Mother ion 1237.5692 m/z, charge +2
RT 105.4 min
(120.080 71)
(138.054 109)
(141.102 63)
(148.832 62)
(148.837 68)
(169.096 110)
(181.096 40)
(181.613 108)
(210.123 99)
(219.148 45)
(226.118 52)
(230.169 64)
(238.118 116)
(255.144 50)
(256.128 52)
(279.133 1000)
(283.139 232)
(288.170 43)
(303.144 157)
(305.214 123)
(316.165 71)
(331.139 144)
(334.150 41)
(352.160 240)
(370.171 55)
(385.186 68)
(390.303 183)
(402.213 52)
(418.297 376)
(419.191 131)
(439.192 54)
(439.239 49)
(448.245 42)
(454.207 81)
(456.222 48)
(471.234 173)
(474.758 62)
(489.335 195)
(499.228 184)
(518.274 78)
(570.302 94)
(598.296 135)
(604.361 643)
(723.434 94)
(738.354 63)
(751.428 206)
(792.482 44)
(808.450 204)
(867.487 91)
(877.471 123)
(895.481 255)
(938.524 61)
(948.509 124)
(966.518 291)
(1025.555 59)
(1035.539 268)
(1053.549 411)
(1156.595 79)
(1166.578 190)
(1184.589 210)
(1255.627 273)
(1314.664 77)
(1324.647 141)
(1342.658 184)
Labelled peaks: 120.080 is imm(F); 141.102 is internal PA-28; 169.096 is internal PA; 238.118 is internal ASP-18; 256.128 is internal ASP; 279.133 is y2; 283.139 is internal PAN; 305.214 is tag ion; 370.171 is internal SPAN; 390.303 is a1; 418.297 is b1; 419.191 is y4-98; 489.335 is b2; 604.361 is b3; 723.434 is a4; 751.428 is b4; 808.450 is b5; 867.487 is a6; 877.471 is b6-18; 895.481 is b6; 938.524 is a7; 948.509 is b7-18; 966.518 is b7; 1025.555 is a8; 1035.539 is b8-18; 1053.549 is b8; 1156.595 is a9; 1166.578 is b9-18; 1184.589 is b9; 1255.627 is b10; 1314.664 is a11; 1324.647 is b11-18; 1342.658 is b11
Match: [TMTpro]-LADFGSASMASPANSFVGT[Phospho]PY - fair or [TMTpro]-LADFGSASMASPANS[Phospho]FVGTPY - speculative
The peaks do not settle the modification site.
Neutral mass: 2473.124 Da

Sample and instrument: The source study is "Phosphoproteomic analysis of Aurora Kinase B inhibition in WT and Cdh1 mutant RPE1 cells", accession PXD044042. Origin (species): Homo sapiens. Urea lysis, reduction/alkylation, LysC/trypsin digestion, TMT16 labelling, pooling, Fe-NTA phosphopeptide enrichment, StageTip desalting; hrMS2 on Orbitrap Eclipse (flow-through fractionated by basic reverse phase for RTS-SPS-MS3). The sample: strain: RPE1; material: cells; tmt mix: wild type and Cdh1 mutant, barasertib and untreated. The digest was prepared with trypsin. The instrument was Orbitrap Eclipse, and the fragmentation method was HCD.